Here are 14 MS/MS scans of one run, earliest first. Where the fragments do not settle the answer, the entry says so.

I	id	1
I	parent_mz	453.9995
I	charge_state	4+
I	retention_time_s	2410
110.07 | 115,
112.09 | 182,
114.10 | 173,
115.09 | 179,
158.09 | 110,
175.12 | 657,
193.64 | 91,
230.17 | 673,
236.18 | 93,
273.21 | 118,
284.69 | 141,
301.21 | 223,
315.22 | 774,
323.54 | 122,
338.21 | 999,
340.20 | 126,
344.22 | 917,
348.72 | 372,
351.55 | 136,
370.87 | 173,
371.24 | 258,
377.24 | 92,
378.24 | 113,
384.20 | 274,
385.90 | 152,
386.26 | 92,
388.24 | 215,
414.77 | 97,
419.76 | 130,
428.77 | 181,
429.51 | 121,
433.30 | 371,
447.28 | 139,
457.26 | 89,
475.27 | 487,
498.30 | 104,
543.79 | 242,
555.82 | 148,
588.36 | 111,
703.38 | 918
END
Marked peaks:
imm(R-NH3) 112.09
y1-NH3 158.09
y1 175.12
intact tag 230.17
a1 273.21
b1 301.21
y3^2 315.22
y7^3 370.87
y5-H3PO4^2 378.24
b2 388.24
p-H3PO4^4 429.51
a3 447.28
b3-H2O 457.26
b3 475.27
b9-H3PO4^2 543.79
b4 588.36
b5 703.38
Peptide call: [TMT6plex]-ASSLDTRGS[Phospho]PK[TMT6plex]R (prob. 98%)
Protein match: Voltage-dependent calcium channel beta subunit-associated regulatory protein (Cbarp, Q66L44) | Neutral mass: 1811.969 Da

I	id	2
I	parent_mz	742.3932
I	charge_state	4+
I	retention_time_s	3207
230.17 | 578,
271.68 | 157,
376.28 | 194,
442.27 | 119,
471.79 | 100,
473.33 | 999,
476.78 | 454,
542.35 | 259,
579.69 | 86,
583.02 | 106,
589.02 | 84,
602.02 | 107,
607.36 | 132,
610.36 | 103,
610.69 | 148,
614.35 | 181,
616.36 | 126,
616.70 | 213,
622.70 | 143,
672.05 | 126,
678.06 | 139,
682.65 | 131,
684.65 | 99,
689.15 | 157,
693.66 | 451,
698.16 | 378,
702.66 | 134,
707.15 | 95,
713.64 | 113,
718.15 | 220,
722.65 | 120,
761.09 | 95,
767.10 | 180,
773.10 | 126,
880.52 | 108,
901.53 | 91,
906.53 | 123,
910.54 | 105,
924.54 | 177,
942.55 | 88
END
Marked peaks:
intact tag 230.17
y3-H3PO4^2 271.68
y1 376.28
b6^2 442.27
y2 473.33
b7-H3PO4^2 476.78
y3-H3PO4 542.35
b4 614.35
y7-H3PO4 924.54
Peptide call: [TMT6plex]-AQGQIRS[Phospho]PTK[TMT6plex]THTPSPTS[Phospho]PK[TMT6plex] (prob. 70%); alternatively [TMT6plex]-AQGQIRSPTK[TMT6plex]THT[Phospho]PSPTS[Phospho]PK[TMT6plex] (prob. 10%)
Neutral mass: 2965.544 Da

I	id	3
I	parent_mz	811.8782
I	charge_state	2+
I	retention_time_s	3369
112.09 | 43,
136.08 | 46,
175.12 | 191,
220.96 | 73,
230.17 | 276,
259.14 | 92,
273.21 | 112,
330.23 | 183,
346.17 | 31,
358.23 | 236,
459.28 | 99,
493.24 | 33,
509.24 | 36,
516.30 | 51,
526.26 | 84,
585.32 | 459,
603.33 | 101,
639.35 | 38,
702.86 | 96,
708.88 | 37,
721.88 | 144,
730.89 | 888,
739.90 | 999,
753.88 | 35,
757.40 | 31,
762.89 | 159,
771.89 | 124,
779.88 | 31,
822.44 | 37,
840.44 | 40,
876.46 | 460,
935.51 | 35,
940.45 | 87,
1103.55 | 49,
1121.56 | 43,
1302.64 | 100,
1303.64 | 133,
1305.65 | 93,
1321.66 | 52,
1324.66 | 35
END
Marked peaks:
imm(R-NH3) 112.09
imm(Y) 136.08
y1 175.12
intact tag 230.17
y2-NH3 259.14
a1 330.23
y3-NH3 346.17
b1 358.23
b2 459.28
y4-NH3 509.24
b3 516.30
y4 526.26
b4-H3PO4 585.32
y5 639.35
p-H3PO4^2 762.89
p-CH4SO^2 779.88
y8-CH4SO 876.46
y8 940.45
Peptide call: [TMT6plex]-QTGS[Phospho]PGM[Oxidation]IYSTR (prob. 99%)
Protein match: Voltage-gated potassium channel subunit beta-2 (Kcnab2, P62482) | Neutral mass: 1621.742 Da

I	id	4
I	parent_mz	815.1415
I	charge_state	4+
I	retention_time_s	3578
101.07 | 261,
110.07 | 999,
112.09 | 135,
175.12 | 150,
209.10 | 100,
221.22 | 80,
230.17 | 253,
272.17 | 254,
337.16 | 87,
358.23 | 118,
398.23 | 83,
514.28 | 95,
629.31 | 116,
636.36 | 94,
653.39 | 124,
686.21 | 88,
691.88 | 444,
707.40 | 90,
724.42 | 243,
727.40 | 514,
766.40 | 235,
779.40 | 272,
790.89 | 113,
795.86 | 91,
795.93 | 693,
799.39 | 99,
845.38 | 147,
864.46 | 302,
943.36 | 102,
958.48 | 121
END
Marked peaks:
imm(Q) 101.07
imm(H) 110.07
imm(R-NH3) 112.09
y1 175.12
internal HA 209.10
intact tag 230.17
y2 272.17
b1 358.23
y8^2 398.23
b3-H3PO4 514.28
b4-H3PO4 629.31
y6-NH3 636.36
y6 653.39
y15^2 691.88
y7-NH3 707.40
y7 724.42
y16^2 727.40
y17^2 795.93
b22^3 845.38
y18^2 864.46
b6 943.36
b7-H3PO4 958.48
Peptide call: [TMT6plex]-QSS[Phospho]DSELM[Oxidation]AQQHHAASTGLASAAGPARPR (prob. 50%); alternatively [TMT6plex]-QS[Phospho]SDSELM[Oxidation]AQQHHAASTGLASAAGPARPR (prob. 40%); alternatively [TMT6plex]-QSSDS[Phospho]ELM[Oxidation]AQQHHAASTGLASAAGPARPR (prob. 10%)
Protein match: SH3 and multiple ankyrin repeat domains protein 3 (Shank3, Q4ACU6) | Neutral mass: 3256.537 Da

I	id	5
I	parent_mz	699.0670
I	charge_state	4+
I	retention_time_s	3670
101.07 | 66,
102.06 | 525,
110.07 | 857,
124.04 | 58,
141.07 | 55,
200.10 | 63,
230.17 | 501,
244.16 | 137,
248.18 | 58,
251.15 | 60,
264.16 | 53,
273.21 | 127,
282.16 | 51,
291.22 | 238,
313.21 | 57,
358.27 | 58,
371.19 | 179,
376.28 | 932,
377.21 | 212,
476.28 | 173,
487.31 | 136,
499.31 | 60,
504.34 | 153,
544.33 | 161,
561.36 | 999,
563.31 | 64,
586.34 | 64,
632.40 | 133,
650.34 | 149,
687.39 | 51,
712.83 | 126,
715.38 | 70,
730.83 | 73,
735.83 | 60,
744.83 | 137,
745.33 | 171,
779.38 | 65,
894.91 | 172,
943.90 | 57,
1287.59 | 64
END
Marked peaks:
imm(Q) 101.07
imm(E) 102.06
imm(H) 110.07
intact tag 230.17
y2-NH3^2 244.16
internal HL 251.15
y1-H2O 358.27
y1 376.28
b1 377.21
b2 476.28
y2-NH3 487.31
b3-CH4SO 499.31
y2 504.34
y3-NH3 544.33
y3 561.36
b3 563.31
b4-CH4SO 586.34
y4 632.40
b4 650.34
b5-CH4SO 715.38
b12-H3PO4^2 744.83
b12-H3PO4^2+i 745.33
b5 779.38
Peptide call: [TMT6plex]-M[Oxidation]VSSEGS[Phospho]TESEHLEGM[Oxidation]EAGQK[TMT6plex] (prob. 45%); alternatively [TMT6plex]-M[Oxidation]VSSEGSTES[Phospho]EHLEGM[Oxidation]EAGQK[TMT6plex] (prob. 30%); alternatively [TMT6plex]-M[Oxidation]VSSEGST[Phospho]ESEHLEGM[Oxidation]EAGQK[TMT6plex] (prob. 20%)
Protein match: Liprin-alpha-2 (Ppfia2, Q8BSS9) | Neutral mass: 2792.239 Da

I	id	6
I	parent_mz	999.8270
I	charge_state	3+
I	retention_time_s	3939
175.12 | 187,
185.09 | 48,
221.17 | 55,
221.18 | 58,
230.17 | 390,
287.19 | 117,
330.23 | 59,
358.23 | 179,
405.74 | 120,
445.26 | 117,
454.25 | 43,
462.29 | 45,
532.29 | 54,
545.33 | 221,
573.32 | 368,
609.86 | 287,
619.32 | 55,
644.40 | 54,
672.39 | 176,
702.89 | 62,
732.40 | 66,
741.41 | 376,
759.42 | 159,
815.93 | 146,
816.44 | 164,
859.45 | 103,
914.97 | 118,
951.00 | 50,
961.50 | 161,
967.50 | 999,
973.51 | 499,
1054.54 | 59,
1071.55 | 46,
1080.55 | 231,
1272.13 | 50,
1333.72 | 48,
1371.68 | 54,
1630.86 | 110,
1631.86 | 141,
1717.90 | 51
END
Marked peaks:
y1 175.12
internal SP 185.09
intact tag 230.17
b1 287.19
a2 330.23
b2 358.23
b3 445.26
y5 532.29
y8^2 545.33
b4 573.32
y9^2 609.86
y6 619.32
a5 644.40
b5 672.39
y11^2 702.89
y7 732.40
b6-H2O 741.41
b6 759.42
y13^2 815.93
y13^2+i 816.44
y14^2 859.45
y15-NH3^2 914.97
b9-H3PO4 1054.54
y10 1333.72
y13 1630.86
y13+i 1631.86
y14 1717.90
Peptide call: [TMT6plex]-GASQVSPS[Phospho]EQSPEADEK[TMT6plex]LSGQATR (prob. 75%); alternatively [TMT6plex]-GASQVS[Phospho]PSEQSPEADEK[TMT6plex]LSGQATR (prob. 20%)
Protein match: E3 ubiquitin-protein ligase TTC3 (Ttc3, O88196) | Neutral mass: 2996.459 Da

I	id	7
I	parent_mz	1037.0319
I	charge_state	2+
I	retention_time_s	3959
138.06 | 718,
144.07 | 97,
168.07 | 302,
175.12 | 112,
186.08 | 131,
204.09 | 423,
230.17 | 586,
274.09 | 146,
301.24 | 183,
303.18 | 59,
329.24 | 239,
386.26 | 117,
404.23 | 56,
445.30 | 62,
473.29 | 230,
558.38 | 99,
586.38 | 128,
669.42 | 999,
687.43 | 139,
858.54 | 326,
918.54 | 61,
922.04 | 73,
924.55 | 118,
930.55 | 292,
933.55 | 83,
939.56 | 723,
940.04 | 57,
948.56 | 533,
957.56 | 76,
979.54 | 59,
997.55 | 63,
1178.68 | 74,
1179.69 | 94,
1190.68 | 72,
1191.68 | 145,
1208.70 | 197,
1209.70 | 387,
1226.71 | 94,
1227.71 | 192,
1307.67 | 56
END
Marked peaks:
y1 175.12
intact tag 230.17
a1 301.24
y2 303.18
b1 329.24
b2 386.26
y3 404.23
a3 445.30
b3 473.29
a4 558.38
b4 586.38
b5-H3PO4 669.42
y5 858.54
y9-H3PO4 1208.70
Peptide call: [TMT6plex]-VGSLT[Phospho]PPSS[Phospho]PK[TMT6plex]TQR (prob. 50%); alternatively [TMT6plex]-VGSLTPPS[Phospho]S[Phospho]PK[TMT6plex]TQR (prob. 40%); alternatively [TMT6plex]-VGSLT[Phospho]PPS[Phospho]SPK[TMT6plex]TQR (prob. 10%)
Protein match: AP2-associated protein kinase 1 (Aak1, Q3UHJ0) | Neutral mass: 2072.049 Da

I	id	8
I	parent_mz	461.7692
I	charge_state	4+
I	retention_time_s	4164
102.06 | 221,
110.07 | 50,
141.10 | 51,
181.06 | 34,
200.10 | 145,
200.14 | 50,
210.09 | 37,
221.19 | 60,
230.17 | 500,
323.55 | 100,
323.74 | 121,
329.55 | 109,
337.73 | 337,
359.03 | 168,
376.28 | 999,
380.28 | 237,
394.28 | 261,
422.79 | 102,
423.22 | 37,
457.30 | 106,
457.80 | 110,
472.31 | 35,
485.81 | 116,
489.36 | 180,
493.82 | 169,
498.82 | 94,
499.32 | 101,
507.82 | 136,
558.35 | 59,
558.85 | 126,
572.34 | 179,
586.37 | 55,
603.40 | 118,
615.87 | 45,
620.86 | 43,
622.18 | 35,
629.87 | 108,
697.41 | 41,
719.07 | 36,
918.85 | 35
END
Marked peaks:
imm(E) 102.06
intact tag 230.17
b2^2 337.73
y1 376.28
b3^2 394.28
b4^2 422.79
b5-H3PO4^2 457.30
b5-H3PO4^2+i 457.80
y2 489.36
b6-H3PO4^2 507.82
b7-H3PO4^2 572.34
y3-NH3 586.37
y3 603.40
Peptide call: [TMT6plex]-SK[TMT6plex]IGS[Phospho]TENLK[TMT6plex] (prob. 95%); alternatively [TMT6plex]-SK[TMT6plex]IGST[Phospho]ENLK[TMT6plex] (prob. 5%)
Protein match: Microtubule-associated protein tau (Mapt, P10637) | Neutral mass: 1843.048 Da

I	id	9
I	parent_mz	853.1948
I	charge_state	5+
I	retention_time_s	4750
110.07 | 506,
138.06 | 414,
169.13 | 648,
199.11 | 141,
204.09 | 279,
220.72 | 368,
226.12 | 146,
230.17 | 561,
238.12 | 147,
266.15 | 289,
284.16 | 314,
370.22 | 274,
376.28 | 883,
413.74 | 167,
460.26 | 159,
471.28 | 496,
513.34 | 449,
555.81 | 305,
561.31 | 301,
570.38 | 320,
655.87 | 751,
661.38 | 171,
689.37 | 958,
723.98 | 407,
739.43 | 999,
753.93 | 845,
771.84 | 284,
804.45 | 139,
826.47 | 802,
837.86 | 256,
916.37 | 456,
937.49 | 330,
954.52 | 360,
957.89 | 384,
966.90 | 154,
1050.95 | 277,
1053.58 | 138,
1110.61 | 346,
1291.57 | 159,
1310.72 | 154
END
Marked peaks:
imm(H) 110.07
internal TP 199.11
internal QP 226.12
intact tag 230.17
internal PVS-H2O 266.15
internal PVS 284.16
y4^2 370.22
y1 376.28
y5^2 413.74
b2 460.26
y2 513.34
y8^2 555.81
b3 561.31
y10^2 655.87
a4 661.38
b4 689.37
y4 739.43
y12^2 753.93
b12^2 771.84
y13^2 804.45
y5 826.47
b14^2 916.37
y6-NH3 937.49
y6 954.52
b15-H2O^2 957.89
b15^2 966.90
b17-H3PO4^2 1050.95
y7 1053.58
y8 1110.61
b9 1291.57
y10 1310.72
Peptide call: [TMT6plex]-ETTQPETC[Carbamidomethyl]DGHGC[Carbamidomethyl]ETVS[Phospho]PSNSATPVSLGVQSPEHK[TMT6plex] (prob. 75%); alternatively [TMT6plex]-ETTQPETC[Carbamidomethyl]DGHGC[Carbamidomethyl]ET[Phospho]VSPSNSATPVSLGVQSPEHK[TMT6plex] (prob. 5%); alternatively [TMT6plex]-ETTQPETC[Carbamidomethyl]DGHGC[Carbamidomethyl]ETVSPS[Phospho]NSATPVSLGVQSPEHK[TMT6plex] (prob. 5%)
Protein match: Ankyrin-2 (Ank2, Q8C8R3) | Neutral mass: 4260.938 Da

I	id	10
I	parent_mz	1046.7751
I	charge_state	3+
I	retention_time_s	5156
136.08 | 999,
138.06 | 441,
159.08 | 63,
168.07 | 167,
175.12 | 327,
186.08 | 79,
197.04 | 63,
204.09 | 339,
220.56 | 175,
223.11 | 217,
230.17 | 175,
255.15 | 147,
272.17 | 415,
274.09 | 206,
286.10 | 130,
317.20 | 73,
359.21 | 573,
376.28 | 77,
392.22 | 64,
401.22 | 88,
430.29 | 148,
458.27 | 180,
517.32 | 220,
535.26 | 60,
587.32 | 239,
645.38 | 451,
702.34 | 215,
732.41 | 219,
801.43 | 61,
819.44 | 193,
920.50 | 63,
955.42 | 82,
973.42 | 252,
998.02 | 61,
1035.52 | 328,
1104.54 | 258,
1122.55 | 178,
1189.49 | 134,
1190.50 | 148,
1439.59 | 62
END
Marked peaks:
imm(Y) 136.08
internal SA 159.08
y1 175.12
intact tag 230.17
y2-NH3 255.15
y2 272.17
b1 317.20
y3 359.21
b2 430.29
y4 458.27
b3 517.32
y5 587.32
b4 645.38
y6 702.34
b5 732.41
b6-H2O 801.43
b6 819.44
b7 920.50
y9-H3PO4 973.42
b8 1035.52
b9-H2O 1104.54
b9 1122.55
y11-H3PO4 1189.49
y11-H3PO4+i 1190.50
y13-H3PO4 1439.59
Peptide call: [TMT6plex]-SISQSSTDSYSSAASYTDS[Phospho]SDDEVSPR (prob. 50%); alternatively [TMT6plex]-SISQSSTDSYSSAASYTDSS[Phospho]DDEVSPR (prob. 50%)
Protein match: S-adenosylhomocysteine hydrolase-like protein 1 (Ahcyl1, Q80SW1) | Neutral mass: 3137.303 Da

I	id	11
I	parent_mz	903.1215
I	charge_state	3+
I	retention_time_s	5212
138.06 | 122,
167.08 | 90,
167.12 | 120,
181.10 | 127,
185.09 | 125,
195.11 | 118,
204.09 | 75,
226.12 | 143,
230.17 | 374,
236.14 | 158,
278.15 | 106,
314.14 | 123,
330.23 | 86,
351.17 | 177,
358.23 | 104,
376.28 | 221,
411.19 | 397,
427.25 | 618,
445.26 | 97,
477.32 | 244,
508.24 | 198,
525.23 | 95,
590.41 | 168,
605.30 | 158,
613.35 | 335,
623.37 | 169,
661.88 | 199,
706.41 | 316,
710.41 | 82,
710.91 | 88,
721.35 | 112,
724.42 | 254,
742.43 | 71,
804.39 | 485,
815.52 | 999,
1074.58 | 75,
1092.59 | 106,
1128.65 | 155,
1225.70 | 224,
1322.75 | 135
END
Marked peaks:
internal PS-H2O 167.08
internal PP-CO 167.12
internal PS 185.09
internal PP 195.11
internal PQ 226.12
intact tag 230.17
internal PTD 314.14
a2 330.23
b2 358.23
y1 376.28
internal PPTD 411.19
b3-H3PO4 427.25
y2 477.32
internal PPPTD 508.24
b3 525.23
y3 590.41
internal PPPPTD 605.30
y9^2 613.35
b5-H3PO4 623.37
y10^2 661.88
y11^2 710.41
y11^2+i 710.91
b5 721.35
b6-H3PO4 724.42
b6-H2O 804.39
y5 815.52
y8 1128.65
y9 1225.70
y10 1322.75
Peptide call: [TMT6plex]-GAS[Phospho]PVTPSTT[Phospho]PPPPTDPQLTK[TMT6plex] (prob. 60%); alternatively [TMT6plex]-GAS[Phospho]PVTPS[Phospho]TTPPPPTDPQLTK[TMT6plex] (prob. 20%); alternatively [TMT6plex]-GAS[Phospho]PVTPST[Phospho]TPPPPTDPQLTK[TMT6plex] (prob. 10%); alternatively [TMT6plex]-GAS[Phospho]PVT[Phospho]PSTTPPPPTDPQLTK[TMT6plex] (prob. 10%)
Protein match: Centrosomal protein of 170 kDa protein B (Cep170b, Q80U49) | Neutral mass: 2706.343 Da

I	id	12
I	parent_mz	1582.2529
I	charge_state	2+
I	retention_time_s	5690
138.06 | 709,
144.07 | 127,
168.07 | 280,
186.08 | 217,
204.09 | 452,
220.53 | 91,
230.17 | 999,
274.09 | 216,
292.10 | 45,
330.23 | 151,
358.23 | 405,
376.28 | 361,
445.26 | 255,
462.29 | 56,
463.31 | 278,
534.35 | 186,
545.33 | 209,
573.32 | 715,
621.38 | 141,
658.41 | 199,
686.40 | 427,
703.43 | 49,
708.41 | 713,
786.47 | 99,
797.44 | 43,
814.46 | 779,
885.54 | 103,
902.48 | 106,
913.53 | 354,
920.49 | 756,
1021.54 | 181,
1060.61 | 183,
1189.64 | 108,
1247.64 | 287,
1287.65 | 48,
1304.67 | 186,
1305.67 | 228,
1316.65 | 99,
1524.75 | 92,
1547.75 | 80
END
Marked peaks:
intact tag 230.17
a1 330.23
b1 358.23
y1 376.28
b2 445.26
y2 463.31
y3 534.35
a3 545.33
b3 573.32
y4 621.38
a4 658.41
b4 686.40
y5 708.41
a5 786.47
b5-NH3 797.44
b5 814.46
a6 885.54
y7-H2O 902.48
b6 913.53
y7 920.49
y8 1021.54
b7 1060.61
b8 1189.64
y10 1247.64
b9-NH3 1287.65
b9 1304.67
b9+i 1305.67
y11-H3PO4 1316.65
b12 1547.75
Peptide call: [TMT6plex]-QSQIQVFEDGADTTS[Phospho]PETPDSSASK[TMT6plex] (prob. 85%); alternatively [TMT6plex]-QSQIQVFEDGADT[Phospho]TSPETPDSSASK[TMT6plex] (prob. 10%)
Protein match: Dynactin subunit 1 (Dctn1, O08788) | Neutral mass: 3162.491 Da

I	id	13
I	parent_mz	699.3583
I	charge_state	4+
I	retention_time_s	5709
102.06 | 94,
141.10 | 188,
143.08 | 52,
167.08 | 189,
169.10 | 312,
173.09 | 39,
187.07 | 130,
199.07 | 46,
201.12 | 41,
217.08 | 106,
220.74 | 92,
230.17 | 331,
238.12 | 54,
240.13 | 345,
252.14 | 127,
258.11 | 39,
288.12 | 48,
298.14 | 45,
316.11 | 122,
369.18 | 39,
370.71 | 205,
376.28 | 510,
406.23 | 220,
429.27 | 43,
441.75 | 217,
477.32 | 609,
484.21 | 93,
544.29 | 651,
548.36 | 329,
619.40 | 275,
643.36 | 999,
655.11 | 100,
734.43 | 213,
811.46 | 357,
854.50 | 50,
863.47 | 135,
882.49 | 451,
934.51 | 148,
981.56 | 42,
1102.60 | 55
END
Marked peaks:
imm(E) 102.06
internal PA-CO 141.10
internal AA 143.08
internal PA 169.10
internal AT 173.09
internal AD 187.07
internal TD-H2O 199.07
internal VT 201.12
internal TD 217.08
intact tag 230.17
internal PAA 240.13
internal DAA 258.11
internal TDA 288.12
internal AED 316.11
internal PAAE 369.18
y1 376.28
b2 429.27
y2 477.32
internal PAAED 484.21
b3 544.29
y3 548.36
y4 619.40
b4 643.36
y5 734.43
b6 811.46
a7 854.50
y6 863.47
b7 882.49
y7 934.51
b8 981.56
y9 1102.60
Peptide call: [TMT6plex]-QADVPAAVTDAAATT[Phospho]PAAEDAATK[TMT6plex] (prob. 65%); alternatively [TMT6plex]-QADVPAAVTDAAAT[Phospho]TPAAEDAATK[TMT6plex] (prob. 15%); alternatively [TMT6plex]-QADVPAAVT[Phospho]DAAATTPAAEDAATK[TMT6plex] (prob. 15%)
Protein match: Neuromodulin (Gap43, P06837) | Neutral mass: 2793.404 Da

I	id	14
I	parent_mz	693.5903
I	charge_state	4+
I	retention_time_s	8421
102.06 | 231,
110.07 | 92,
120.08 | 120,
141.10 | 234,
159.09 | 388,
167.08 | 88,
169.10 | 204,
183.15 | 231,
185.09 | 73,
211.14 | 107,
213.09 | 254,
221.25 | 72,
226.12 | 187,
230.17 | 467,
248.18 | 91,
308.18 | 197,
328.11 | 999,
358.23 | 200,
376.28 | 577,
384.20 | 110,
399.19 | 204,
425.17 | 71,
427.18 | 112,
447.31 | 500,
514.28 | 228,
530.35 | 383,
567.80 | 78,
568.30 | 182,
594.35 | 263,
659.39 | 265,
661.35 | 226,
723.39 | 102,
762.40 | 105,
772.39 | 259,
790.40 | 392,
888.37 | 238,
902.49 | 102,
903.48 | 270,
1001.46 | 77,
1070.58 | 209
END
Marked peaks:
imm(E) 102.06
imm(F) 120.08
imm(W) 159.09
internal PAG 226.12
intact tag 230.17
internal PDD 328.11
b1 358.23
y1 376.28
internal PDDV 427.18
y2 447.31
b3-H3PO4 514.28
y3-CH4SO 530.35
y8^2 567.80
y3 594.35
y4-CH4SO 659.39
b4-H3PO4 661.35
y4 723.39
b5-H3PO4 790.40
b5 888.37
y6-CH4SO 902.49
b6-H3PO4 903.48
b6 1001.46
y8-CH4SO 1070.58
Peptide call: [TMT6plex]-QS[Phospho]SFEIPDDVPLPAGWEM[Oxidation]AK[TMT6plex] (prob. 50%); alternatively [TMT6plex]-QSS[Phospho]FEIPDDVPLPAGWEM[Oxidation]AK[TMT6plex] (prob. 45%)
Protein match: Transcriptional coactivator YAP1 (Yap1, P46938) | Neutral mass: 2770.332 Da

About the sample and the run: The origin of the sample is Mus musculus. Conditions of this sample: method: TMT labelled, phosphopeptide enrichment, LC-MS/MS. Proteolytic enzyme: trypsin. The spectra were recorded with HCD fragmentation.